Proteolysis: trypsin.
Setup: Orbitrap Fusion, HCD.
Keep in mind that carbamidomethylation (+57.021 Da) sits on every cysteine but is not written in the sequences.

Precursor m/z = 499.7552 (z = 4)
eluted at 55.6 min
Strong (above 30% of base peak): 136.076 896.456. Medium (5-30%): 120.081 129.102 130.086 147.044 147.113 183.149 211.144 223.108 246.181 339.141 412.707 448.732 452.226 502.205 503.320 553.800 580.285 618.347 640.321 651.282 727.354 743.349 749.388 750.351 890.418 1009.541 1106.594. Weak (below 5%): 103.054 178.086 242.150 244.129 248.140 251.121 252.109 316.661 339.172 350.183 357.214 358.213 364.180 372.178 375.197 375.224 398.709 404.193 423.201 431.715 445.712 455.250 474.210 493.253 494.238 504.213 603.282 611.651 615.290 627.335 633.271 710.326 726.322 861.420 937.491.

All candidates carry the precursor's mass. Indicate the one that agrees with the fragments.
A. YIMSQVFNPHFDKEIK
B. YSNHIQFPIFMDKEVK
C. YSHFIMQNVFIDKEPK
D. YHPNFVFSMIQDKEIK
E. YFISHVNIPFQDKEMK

Choice B (YSNHIQFPIFMDKEVK).

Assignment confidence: 0.99
Fragment assignments: 136.076 imm Y | 896.456 y7 | 183.149 int PI-28 | 129.102 y1-18 | 749.388 y6 | 553.800 y9^2 | 618.347 y5 | 246.181 y2 | 147.113 y1 | 211.144 int PI | 503.320 y4 | 743.349 b6 | 339.141 int SNH | 1009.541 y8 | 448.732 y7^2 | 120.081 imm F | 890.418 b7 | 1106.594 y9 | 223.108 a2 | 130.086 y1-17 | 452.226 int SNHI | 502.205 b4 | 615.290 b5 | 474.210 a4 | 357.214 y3-18 | 244.129 int DK | 504.213 int MDKE | 611.651 y15^3 | 372.178 b6^2 | 627.335 y10^2 | 375.224 y3 | 494.238 b8^2 | 358.213 int FPI | 242.150 int IQ | 493.253 int NHIQ | 445.712 b7^2 | 375.197 y6^2 | 252.109 int NH | 726.322 b6-17